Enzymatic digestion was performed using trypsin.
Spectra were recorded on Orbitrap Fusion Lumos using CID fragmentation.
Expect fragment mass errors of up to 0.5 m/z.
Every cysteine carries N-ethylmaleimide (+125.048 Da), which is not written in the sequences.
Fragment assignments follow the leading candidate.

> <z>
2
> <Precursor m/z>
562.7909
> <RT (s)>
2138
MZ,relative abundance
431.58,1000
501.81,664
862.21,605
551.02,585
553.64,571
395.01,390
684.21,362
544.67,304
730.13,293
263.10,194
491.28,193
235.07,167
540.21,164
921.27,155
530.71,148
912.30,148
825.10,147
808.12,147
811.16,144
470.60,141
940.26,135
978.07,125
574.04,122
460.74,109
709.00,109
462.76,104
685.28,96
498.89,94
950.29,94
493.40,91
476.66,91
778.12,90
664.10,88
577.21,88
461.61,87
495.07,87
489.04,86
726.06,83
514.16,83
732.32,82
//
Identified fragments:
ion	m/z
y3	395.01
y8 2+	470.60
y5	551.02
prec-H2O 2+	553.64
b5	574.04
y6	664.10
b7	730.13
y7	811.16
y8	940.26
b9	950.29
Ranking:
- ALEM(ox)IGVGYR, high
PTMs: oxidation on M4
Mass error: -2.1 ppm
Backbone bonds with an ion: 6 of 9
Residues whose order the peaks leave open: A1-L2, G6-V7, G8-Y9